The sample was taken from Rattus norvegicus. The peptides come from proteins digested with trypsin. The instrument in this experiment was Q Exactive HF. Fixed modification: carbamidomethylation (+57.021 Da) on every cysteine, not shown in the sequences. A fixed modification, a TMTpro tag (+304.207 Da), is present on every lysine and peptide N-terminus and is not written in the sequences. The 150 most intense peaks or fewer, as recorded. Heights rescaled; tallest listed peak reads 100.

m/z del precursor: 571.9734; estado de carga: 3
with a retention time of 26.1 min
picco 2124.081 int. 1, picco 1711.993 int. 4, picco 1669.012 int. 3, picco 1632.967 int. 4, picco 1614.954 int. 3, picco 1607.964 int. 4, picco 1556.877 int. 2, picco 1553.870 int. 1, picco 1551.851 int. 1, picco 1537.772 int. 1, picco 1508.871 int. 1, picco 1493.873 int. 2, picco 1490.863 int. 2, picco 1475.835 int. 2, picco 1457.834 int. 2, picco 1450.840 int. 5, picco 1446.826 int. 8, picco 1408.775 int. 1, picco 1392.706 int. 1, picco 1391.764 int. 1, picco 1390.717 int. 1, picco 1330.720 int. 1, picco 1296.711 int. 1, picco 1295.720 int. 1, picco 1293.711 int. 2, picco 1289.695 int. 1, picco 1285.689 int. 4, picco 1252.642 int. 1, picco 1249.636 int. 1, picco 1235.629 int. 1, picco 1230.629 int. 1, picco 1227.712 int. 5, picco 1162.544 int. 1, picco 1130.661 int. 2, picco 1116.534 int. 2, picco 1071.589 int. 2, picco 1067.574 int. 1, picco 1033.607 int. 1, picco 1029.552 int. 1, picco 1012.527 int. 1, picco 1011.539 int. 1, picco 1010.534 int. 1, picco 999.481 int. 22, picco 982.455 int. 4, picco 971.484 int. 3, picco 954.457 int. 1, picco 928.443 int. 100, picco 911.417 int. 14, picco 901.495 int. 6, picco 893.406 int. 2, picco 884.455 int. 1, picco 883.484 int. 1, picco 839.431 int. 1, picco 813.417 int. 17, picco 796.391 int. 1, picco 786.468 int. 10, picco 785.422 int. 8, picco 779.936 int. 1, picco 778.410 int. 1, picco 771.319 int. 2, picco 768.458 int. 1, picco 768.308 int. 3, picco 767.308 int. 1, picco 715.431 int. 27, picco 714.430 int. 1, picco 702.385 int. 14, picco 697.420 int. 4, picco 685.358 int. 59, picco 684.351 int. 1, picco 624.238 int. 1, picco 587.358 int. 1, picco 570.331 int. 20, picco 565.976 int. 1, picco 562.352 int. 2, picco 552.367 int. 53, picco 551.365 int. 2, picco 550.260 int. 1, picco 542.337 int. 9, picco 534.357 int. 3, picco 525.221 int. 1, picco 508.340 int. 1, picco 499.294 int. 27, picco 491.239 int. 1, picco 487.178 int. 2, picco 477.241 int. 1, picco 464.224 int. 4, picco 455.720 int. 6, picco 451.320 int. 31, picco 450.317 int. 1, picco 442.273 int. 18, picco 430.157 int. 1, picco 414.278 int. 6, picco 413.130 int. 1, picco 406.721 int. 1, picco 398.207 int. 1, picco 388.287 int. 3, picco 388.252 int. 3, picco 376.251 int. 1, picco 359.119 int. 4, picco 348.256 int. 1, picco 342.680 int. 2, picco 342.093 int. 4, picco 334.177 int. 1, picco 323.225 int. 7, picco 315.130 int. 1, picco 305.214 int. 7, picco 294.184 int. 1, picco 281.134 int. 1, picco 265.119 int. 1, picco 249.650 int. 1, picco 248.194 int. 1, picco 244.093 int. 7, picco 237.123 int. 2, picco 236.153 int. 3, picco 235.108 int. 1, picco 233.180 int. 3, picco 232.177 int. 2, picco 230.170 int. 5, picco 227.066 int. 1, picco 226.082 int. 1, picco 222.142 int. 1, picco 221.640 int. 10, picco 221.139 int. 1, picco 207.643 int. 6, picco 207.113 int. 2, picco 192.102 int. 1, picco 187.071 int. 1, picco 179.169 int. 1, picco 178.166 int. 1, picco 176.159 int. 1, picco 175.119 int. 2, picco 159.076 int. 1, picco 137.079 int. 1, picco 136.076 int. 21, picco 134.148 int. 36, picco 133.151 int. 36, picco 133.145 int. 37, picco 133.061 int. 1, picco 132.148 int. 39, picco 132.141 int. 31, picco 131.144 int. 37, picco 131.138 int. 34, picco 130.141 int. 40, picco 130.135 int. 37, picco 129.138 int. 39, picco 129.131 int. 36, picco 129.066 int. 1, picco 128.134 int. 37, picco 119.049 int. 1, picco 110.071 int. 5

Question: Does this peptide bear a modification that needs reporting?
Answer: None.

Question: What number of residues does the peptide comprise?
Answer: The peptide is 10 residues long.

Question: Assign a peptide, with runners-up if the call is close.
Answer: HGADQDAYTK (prob. 0.99)

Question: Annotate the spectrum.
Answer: 110.071: H immonium, 128.134: tag reporter, 129.066: internal GA, 129.131: tag reporter, 129.138: tag reporter, 130.135: tag reporter, 130.141: tag reporter, 131.138: tag reporter, 131.144: tag reporter, 132.141: tag reporter, 132.148: tag reporter, 133.145: tag reporter, 133.151: tag reporter, 134.148: tag reporter, 136.076: Y immonium, 137.079: Y immonium iso1, 159.076: internal AD-CO, 187.071: internal AD, 207.113: internal AY-CO, 221.640: b1++, 222.142: b1++ iso1, 235.108: internal AY, 237.123: internal YT-CO, 244.093: internal DQ, 265.119: internal YT, 305.214: tag ion, 315.130: internal ADQ, 334.177: b4-H2O++, 359.119: internal DQD, 398.207: b5-H2O++, 414.278: a1, 430.157: internal ADQD, 442.273: b1, 451.320: y1, 455.720: b6-H2O++, 491.239: b7-H2O++, 499.294: b2, 534.357: y2-H2O, 542.337: a3, 552.367: y2, 570.331: b3, 685.358: b4, 697.420: y3-H2O, 715.431: y3, 768.458: y4-H2O, 785.422: a5, 786.468: y4, 796.391: b5-NH3, 813.417: b5, 883.484: y5-H2O, 901.495: y5, 911.417: b6-NH3, 928.443: b6, 971.484: a7, 982.455: b7-NH3, 999.481: b7, 1011.539: y6-H2O, 1012.527: y6-NH3, 1029.552: y6, 1162.544: b8

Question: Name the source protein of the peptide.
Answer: Ankyrin 2 (Ank2, F1M5N3), residues 713 to 722; the same sequence is also encoded elsewhere (other genes: 1).